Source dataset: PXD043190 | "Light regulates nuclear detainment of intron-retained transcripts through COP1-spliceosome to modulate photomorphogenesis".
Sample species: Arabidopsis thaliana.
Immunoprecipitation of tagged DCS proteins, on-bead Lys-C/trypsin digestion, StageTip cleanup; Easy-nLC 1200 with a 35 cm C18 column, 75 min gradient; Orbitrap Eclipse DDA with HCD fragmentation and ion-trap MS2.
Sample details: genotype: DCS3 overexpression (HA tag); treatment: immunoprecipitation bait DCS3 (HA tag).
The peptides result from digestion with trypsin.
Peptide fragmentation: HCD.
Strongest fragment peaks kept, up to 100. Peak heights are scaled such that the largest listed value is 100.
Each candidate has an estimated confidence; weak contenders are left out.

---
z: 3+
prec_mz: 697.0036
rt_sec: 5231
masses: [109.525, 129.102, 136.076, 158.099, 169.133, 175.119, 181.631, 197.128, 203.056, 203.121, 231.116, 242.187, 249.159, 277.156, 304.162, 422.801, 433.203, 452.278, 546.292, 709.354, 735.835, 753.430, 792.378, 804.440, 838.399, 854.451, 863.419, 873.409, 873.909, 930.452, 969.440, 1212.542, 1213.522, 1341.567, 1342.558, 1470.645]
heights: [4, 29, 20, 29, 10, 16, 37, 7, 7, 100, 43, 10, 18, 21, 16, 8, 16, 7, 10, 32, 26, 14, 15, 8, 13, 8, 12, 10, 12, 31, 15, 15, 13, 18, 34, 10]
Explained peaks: immonium Y at 136.076, y1 at 175.119, a2 at 203.121, b2 at 231.116, internal-LK at 242.187, internal-LY-CO at 249.159, internal-LY at 277.156, y2 at 304.162, y3 at 433.203, y4 at 546.292, y5 at 709.354, y6 at 838.399, y13^2+ at 873.409, y13^2+ isotope at 873.909, y7 at 969.440, y10 at 1341.567
Match: MVLYLKEDQMEYIEER (about even) / MVLYLKEDQMEYLEER (about even)
The I/L forms fit the peaks equally well.
Precursor neutral mass: 2087.989 Da